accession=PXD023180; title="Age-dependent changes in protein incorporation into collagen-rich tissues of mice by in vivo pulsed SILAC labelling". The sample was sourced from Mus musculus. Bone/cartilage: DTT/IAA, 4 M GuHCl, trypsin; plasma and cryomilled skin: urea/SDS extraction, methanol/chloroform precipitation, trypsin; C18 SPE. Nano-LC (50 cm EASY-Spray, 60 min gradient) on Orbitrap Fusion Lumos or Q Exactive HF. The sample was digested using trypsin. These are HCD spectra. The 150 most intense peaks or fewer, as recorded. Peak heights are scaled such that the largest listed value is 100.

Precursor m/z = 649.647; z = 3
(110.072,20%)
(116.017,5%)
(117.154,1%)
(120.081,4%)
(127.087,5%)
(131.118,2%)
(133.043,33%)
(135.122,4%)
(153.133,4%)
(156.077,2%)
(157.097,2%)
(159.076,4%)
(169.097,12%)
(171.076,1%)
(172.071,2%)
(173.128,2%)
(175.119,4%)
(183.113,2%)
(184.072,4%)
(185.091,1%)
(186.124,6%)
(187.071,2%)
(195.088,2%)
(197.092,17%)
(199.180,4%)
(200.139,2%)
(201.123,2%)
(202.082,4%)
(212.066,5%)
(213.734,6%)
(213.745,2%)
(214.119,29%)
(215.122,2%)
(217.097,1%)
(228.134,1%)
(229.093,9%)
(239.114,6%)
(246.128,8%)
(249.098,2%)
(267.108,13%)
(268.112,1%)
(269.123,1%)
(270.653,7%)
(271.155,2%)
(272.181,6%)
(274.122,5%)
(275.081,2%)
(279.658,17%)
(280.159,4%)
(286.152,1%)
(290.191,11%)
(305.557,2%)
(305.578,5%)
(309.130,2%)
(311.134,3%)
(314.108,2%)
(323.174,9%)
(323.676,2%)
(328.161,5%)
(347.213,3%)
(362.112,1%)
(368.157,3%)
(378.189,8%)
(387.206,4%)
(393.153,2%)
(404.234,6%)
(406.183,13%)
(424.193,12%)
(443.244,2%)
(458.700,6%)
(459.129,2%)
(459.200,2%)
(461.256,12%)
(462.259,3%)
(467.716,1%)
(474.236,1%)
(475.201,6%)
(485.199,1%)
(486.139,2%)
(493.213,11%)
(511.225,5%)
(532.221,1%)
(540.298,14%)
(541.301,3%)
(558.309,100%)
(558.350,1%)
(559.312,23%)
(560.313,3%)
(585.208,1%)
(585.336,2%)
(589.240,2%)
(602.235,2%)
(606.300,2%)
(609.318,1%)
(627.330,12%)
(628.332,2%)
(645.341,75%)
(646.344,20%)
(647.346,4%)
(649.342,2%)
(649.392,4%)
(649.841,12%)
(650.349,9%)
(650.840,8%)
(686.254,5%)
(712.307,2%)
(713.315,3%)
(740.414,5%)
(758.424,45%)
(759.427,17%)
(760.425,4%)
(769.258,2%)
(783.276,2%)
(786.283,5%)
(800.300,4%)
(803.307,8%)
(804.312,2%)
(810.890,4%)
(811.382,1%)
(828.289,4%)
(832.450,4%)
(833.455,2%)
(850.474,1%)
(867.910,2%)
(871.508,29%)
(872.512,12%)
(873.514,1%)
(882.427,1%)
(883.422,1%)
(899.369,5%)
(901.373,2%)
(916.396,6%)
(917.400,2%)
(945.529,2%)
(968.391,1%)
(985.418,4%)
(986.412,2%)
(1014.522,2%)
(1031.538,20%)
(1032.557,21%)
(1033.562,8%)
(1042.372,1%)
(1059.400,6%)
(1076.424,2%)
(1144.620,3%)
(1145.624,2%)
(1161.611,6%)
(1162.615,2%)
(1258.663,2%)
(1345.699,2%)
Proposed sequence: VNNGGC[Carbamidomethyl]SNLC[Carbamidomethyl]LLSPGGGHK[Label:13C(6)]
Confidence: very strong
Lower-ranked matches: none
Theoretical neutral mass: 1945.9194 Da | Matched intensity: 74% | Organism: Mus musculus | Observed mass: 1945.919 Da | Order not fixed by the main ion series: V1-N2, G4-C6
Fragment annotation: 558.31 y6, 645.34 y7, 758.42 y8, 133.04 C(cam) immonium, 871.51 y9, 214.12 b2, 559.31 y6 iso1, 1032.56 y10 iso1, 1031.54 y10, 646.34 y7 iso1, 110.07 H immonium, 279.66 y6++, 197.09 b2-NH3, 759.43 y8 iso1, 406.18 internal PGGGH, 872.51 y9 iso1, 424.19 b5-H2O, 461.26 y5, 627.33 y7-H2O, 290.19 y2, 323.17 y7++, 229.09 internal NN, 803.31 b8, 246.13 internal LC[Carbamidomethyl]-CO, 1033.56 y10 iso2, 916.40 b9, 186.12 a2, 272.18 y2-H2O, 404.23 y4, 1059.40 b10-NH3, 475.20 internal C[Carbamidomethyl]SNL, 274.12 internal LC[Carbamidomethyl], 786.28 b8-NH3, 899.37 b9-NH3, 740.41 y8-H2O, 328.16 b3, 184.07 internal SN-H2O, 760.43 y8 iso2, 647.35 y7 iso2, 153.13 y1, 135.12 y1-H2O, 280.16 y6++ iso1, 202.08 internal SN, 387.21 y4-NH3, 311.13 b3-NH3, 368.16 b4-NH3, 462.26 y5 iso1, 560.31 y6 iso2, 347.21 y3, 1144.62 y11, 183.11 internal LS-H2O, 275.08 internal GGC[Carbamidomethyl], 201.12 internal LS, 804.31 b8 iso1, 1145.62 y11 iso1, 628.33 y7-H2O iso1, 1076.42 b10, 157.10 internal SP-CO, 917.40 b9 iso1, 1258.66 y12, 1345.70 y13, 195.09 internal GH, 172.07 internal NG, 602.24 b6, 200.14 internal NL-CO, 173.13 internal LS-CO, 215.12 b2 iso1, 323.68 y7++ iso1, 309.13 internal GGGH, 269.12 internal PGGG, 585.21 b6-NH3, 185.09 internal SP, 362.11 internal C[Carbamidomethyl]SN, 474.24 internal C[Carbamidomethyl]LLS, 228.13 internal NL, 873.51 y9 iso2